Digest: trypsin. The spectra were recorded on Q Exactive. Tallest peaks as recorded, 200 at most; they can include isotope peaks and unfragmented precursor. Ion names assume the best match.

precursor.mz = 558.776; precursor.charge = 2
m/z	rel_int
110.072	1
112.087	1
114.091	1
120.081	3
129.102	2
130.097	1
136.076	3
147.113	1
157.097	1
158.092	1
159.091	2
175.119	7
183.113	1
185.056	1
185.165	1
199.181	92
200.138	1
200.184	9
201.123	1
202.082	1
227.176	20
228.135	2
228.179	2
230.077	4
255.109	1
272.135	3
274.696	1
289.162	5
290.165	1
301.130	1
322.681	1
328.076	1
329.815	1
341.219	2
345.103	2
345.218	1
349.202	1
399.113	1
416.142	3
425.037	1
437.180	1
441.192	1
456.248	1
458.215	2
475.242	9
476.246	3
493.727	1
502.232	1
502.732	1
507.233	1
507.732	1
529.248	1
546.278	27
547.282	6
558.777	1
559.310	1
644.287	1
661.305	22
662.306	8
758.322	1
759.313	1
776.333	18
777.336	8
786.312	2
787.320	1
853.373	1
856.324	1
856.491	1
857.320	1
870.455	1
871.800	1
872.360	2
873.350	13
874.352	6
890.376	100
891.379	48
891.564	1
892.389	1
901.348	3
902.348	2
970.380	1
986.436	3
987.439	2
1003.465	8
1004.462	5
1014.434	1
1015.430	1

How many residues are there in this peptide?
9 residues in total.

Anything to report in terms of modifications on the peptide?
Nope.

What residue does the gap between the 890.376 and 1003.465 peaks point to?
A gap of 113.089 fits leucine or isoleucine (L/I), residue mass 113.084.

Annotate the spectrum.
y1 +R	175.119
y2 +N	289.162
y3 +W	475.242
y4 +A	546.278
y5 +D	661.305
y6 +D	776.333
y7 +N	890.376
y8 +I	1003.465
y8(2+)	502.232
b2 +LI	227.176
b3 +N	341.219
b4 +D	456.248
y1-NH3	158.092
y2-NH3	272.135
y3-NH3	458.215
y4-NH3	529.248
y6-H2O	758.322
y6-NH3	759.313
y7-H2O	872.360
y7-NH3	873.350
y7-NH3(2+)	437.180
y8-NH3	986.436
a2	199.181
precursor(2+)	558.777
int(IN-CO)	200.138
int(ND-CO)	202.082
int(IN)	228.135
int(ND)	230.077
int(WN)	301.130
int(NDD)	345.103
int(NDDA)	416.142
immonium R-NH3	112.087
immonium W	159.091
a2 isotope	200.184
b2 isotope	228.179
y2 isotope	290.165
y3 isotope	476.246
y8(2+) isotope	502.732
y4 isotope	547.282
y5 isotope	662.306
y6 isotope	777.336
y7-NH3 isotope	874.352
y7 isotope	891.379
y7 2nd isotope	892.389
y8-NH3 isotope	987.439
y8 isotope	1004.462

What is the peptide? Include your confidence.
LINDDAWNR
Reliability: 99%
Lower-ranked matches: none

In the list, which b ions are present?
b2, b3 and b4.